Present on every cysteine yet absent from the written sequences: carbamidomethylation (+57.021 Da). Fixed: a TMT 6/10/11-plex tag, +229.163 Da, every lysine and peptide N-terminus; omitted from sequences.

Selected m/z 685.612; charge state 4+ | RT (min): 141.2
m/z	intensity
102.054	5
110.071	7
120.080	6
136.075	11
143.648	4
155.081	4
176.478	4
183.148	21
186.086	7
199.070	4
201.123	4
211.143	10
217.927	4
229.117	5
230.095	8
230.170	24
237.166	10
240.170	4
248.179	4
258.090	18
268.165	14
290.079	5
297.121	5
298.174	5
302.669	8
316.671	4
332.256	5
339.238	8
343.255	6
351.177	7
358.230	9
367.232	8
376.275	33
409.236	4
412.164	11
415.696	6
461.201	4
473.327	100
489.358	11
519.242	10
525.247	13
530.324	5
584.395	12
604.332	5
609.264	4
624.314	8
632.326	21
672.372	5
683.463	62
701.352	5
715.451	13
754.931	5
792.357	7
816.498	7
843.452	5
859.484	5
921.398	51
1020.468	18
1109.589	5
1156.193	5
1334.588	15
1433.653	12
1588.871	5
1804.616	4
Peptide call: ECICEVEGQVPCPGLVPLPK
Match confidence: 99%
Theoretical neutral mass: 2738.4211 Da
Matched intensity: 70%
Bonds covered: 10 of 19
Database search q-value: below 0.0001
Source protein: Small ribosomal subunit protein mS25 (MRPS25, A0ABI7WR01)
Protein positions: 190-209
Measured neutral mass: 2738.419 Da
Residues whose order the peaks leave open: E1-C2, E7-Q9, P11-V16, P17-L18
Fragment annotation: Imm-E 102.054, int PG 155.081, int PL-28 183.148, int GQ 186.086, int EV-28 201.123, int PL 211.143, int EV 229.117, int PC-28 230.095, intact tag 230.170, y(2)^2+ 237.166, int PC 258.090, int PGL 268.165, int CE 290.079, int PGLV 367.232, y(1) 376.275, int PCPG 412.164, y(2) 473.327, b(2) 519.242, int PCPGL 525.247, a(3) 604.332, int PCPGLV 624.314, b(3) 632.326, y(4) 683.463, b(4) 792.357, b(5) 921.398, b(6) 1020.468, b(9) 1334.588, b(10) 1433.653

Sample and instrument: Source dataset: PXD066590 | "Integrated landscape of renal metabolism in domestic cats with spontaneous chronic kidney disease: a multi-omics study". Organism(s): Felis catus. Conditions of this sample: material: kidney cortex. Protease used: trypsin. Mass spectrometer: Orbitrap Fusion Lumos.